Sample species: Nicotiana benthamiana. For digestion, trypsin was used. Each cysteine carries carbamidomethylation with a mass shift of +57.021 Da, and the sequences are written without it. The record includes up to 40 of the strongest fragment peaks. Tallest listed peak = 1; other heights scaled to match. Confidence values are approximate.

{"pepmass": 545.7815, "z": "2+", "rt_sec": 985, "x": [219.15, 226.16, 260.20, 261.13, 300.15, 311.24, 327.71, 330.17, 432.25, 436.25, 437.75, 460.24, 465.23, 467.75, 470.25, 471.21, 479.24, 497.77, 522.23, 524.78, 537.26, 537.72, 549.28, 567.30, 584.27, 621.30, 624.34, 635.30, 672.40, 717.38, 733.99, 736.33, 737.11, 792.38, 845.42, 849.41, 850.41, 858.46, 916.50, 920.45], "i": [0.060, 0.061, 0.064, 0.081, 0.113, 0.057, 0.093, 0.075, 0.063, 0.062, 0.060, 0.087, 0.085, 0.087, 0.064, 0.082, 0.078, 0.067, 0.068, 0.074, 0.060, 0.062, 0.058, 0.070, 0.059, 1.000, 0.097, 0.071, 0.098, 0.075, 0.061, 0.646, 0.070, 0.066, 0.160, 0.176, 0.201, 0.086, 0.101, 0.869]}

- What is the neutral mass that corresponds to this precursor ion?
  1089.548 Da, obtained as 2 × (m/z − 1.00728).

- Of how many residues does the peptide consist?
  10 residues long.

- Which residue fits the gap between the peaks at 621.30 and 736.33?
  Observed 115.03, residue mass 115.03, matched to aspartate (D).

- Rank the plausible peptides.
  - AVALDPDYAR - 99%

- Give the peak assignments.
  {"300.15": "int. ALD", "537.26": "parent-NH3 2+", "621.30": "y5", "736.33": "y6", "849.41": "y7", "920.45": "y8"}

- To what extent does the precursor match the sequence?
  m/z calculated: 545.7800. Resulting error: +2.7 ppm.

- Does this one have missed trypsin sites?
  No missed sites.

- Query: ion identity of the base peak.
  The ion at m/z 621.30 is y5, corresponding to the last 5 residues (PDYAR), charge 1+.

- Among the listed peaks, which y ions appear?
  y5, y6, y7 and y8.